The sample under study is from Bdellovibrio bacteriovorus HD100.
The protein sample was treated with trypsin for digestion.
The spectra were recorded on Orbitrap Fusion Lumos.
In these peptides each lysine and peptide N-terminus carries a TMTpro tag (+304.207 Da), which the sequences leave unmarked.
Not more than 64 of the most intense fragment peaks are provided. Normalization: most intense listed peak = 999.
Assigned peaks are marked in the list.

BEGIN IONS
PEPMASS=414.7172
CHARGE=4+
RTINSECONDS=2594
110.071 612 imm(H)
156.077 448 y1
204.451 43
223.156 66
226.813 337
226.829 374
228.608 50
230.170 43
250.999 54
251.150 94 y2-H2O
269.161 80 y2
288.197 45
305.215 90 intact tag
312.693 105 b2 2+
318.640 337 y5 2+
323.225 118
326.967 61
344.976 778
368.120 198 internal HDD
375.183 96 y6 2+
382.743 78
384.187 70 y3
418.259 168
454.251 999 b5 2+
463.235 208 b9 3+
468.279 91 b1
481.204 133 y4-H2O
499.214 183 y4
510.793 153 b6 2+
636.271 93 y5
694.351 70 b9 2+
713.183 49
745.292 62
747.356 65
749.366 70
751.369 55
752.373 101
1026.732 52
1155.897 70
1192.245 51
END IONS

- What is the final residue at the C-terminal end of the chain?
  Residue: histidine (H).

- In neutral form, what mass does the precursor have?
  1654.840 Da, i.e. (m/z − 1.00728) × 4.

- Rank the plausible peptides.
  1. YRPADIHDDLH 99%

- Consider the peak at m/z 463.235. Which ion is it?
  m/z: 463.235 | Ion: b9 3+ | Description: the first 9 residues (YRPADIHDD), charge 3+

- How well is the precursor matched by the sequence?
  The calculated m/z is 414.7170, so the error is +0.5 ppm.

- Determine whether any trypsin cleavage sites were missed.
  No missed cleavages.